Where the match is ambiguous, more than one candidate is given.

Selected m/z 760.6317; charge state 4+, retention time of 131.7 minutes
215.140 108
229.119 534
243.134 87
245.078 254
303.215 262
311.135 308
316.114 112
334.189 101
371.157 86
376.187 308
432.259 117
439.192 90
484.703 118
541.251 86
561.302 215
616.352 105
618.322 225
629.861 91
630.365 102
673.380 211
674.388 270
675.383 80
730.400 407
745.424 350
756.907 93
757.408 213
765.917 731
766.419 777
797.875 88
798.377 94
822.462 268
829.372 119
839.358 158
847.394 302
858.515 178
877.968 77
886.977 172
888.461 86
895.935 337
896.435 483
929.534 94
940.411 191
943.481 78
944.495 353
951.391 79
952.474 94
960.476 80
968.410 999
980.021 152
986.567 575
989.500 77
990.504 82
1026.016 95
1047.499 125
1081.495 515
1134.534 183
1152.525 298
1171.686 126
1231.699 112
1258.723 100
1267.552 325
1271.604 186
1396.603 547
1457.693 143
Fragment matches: 215.140 internal-EL-28, 243.134 internal-EL, 245.078 internal-DE, 303.215 y2, 311.135 b3, 316.114 internal-ADE, 432.259 y3, 439.192 b4, 484.703 b8^2, 541.251 b9^2, 561.302 y4, 629.861 y12^2, 630.365 y12^2 M+1, 673.380 y13^2, 674.388 y5, 730.400 y14^2, 745.424 y6, 756.907 y15-18^2, 757.408 y15-17^2, 765.917 y15^2, 766.419 y15^2 M+1, 822.462 y16^2, 839.358 b7, 858.515 y7, 877.968 y17-18^2, 886.977 y17^2, 929.534 y8, 940.411 a8, 944.495 y18^2, 951.391 b8-17, 968.410 b8, 980.021 y19^2, 986.567 y9, 1081.495 b9, 1134.534 b10-18, 1152.525 b10, 1171.686 y11, 1258.723 y12, 1267.552 b11, 1396.603 b12
Possible peptides:
1. (-17.03)-QAQQERDELADEIANSSGKGALALEEKR (confidence 0.99)
Chemical formula: C125H207N39O49 | Monoisotopic mass: 3038.4905 Da | Error: +2.4 ppm | Bonds covered: 21 of 27 | Species: Homo sapiens | Observed mass: 3038.498 Da

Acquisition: Material from Homo sapiens was analysed. Sample details: material: colon mucosa biopsy (sigmoid); clinical group: ulcerative colitis (non-inflamed tissue); method: nanoLC C18, Q Exactive Plus, positive DDA, label-free. Digestion was done with trypsin. Fragmentation: HCD.